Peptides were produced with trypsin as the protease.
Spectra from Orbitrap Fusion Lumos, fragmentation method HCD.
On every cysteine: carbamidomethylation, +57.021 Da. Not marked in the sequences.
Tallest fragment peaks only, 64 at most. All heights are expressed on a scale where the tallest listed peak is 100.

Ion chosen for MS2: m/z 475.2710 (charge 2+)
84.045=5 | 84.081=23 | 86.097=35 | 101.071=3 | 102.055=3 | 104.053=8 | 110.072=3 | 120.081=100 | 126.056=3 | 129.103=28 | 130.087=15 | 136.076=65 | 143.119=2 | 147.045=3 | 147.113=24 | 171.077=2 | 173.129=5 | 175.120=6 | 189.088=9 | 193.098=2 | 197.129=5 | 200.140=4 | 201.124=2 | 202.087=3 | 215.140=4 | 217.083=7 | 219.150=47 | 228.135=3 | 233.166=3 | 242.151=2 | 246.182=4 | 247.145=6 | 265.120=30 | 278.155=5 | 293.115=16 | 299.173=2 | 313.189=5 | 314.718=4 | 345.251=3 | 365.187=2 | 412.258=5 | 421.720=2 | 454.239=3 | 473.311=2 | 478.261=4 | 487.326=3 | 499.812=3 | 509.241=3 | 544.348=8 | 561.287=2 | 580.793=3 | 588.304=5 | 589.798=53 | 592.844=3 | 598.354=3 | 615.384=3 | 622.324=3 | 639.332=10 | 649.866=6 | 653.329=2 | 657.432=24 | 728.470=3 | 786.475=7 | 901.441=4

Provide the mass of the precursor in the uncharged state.
A neutral mass of 948.527 Da follows from (m/z − 1.00728) × 2.

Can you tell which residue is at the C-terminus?
That is lysine (K).

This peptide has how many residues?
A total of 8 residues.

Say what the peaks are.
84.045 = immonium E-H2O, 84.081 = immonium K-NH3, 86.097 = immonium L/I, 101.071 = immonium Q, 102.055 = immonium E, 129.103 = y1-H2O, 130.087 = y1-NH3, 136.076 = immonium Y, 147.113 = y1, 246.182 = y2, 265.120 = a2, 293.115 = b2, 299.173 = AQV internal, 313.189 = LAQ internal, 345.251 = y3, 412.258 = LAQV internal, 473.311 = y4, 544.348 = y5, 657.432 = y6, 786.475 = y7

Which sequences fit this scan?
YELAQVVK
ID confidence: very high, 99%

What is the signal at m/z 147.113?
The m/z 147.113 peak is y1, meaning the last residue (K), charge 1+.

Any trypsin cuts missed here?
Missed cleavages: none.

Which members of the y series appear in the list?
y1, y2, y3, y4, y5, y6 and y7.

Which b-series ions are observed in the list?
b2.